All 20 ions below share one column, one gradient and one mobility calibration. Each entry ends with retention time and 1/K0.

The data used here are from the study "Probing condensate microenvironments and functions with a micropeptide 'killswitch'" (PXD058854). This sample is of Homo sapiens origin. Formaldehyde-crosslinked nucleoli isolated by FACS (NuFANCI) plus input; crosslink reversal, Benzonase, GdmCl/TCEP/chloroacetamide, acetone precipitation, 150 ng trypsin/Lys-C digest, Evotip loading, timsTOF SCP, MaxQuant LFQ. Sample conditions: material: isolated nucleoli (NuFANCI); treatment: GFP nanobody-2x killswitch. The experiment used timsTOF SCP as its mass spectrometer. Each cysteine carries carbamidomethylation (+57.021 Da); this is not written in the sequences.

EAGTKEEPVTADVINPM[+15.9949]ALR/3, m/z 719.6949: 35.4 min, 1/K0 0.903
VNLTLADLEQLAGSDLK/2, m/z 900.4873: 57.3 min, 1/K0 1.125
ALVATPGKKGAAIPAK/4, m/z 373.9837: 17.8 min, 1/K0 0.736
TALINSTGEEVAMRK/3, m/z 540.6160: 25.8 min, 1/K0 0.821
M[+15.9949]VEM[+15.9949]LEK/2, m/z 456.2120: 13.1 min, 1/K0 0.789
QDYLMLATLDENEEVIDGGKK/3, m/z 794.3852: 46.3 min, 1/K0 0.993
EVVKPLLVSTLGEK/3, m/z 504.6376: 37.4 min, 1/K0 0.843
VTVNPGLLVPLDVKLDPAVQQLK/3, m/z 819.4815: 55.7 min, 1/K0 1.028
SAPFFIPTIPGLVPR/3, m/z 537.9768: 61.5 min, 1/K0 0.860
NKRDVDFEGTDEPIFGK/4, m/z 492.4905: 30.4 min, 1/K0 0.795
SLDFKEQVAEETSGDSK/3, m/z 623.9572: 27.5 min, 1/K0 0.821
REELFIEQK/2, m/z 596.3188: 24.2 min, 1/K0 0.909
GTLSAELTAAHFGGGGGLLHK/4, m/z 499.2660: 38.7 min, 1/K0 0.824
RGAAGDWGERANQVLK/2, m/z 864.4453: 24.4 min, 1/K0 1.066
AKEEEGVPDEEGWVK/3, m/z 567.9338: 25.8 min, 1/K0 0.751
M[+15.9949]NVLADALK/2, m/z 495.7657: 31.8 min, 1/K0 0.822
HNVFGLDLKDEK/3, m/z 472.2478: 30.6 min, 1/K0 0.771
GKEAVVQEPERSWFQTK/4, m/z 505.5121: 28.9 min, 1/K0 0.790
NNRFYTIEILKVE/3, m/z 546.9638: 43.1 min, 1/K0 0.809
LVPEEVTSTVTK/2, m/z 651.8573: 28.7 min, 1/K0 0.944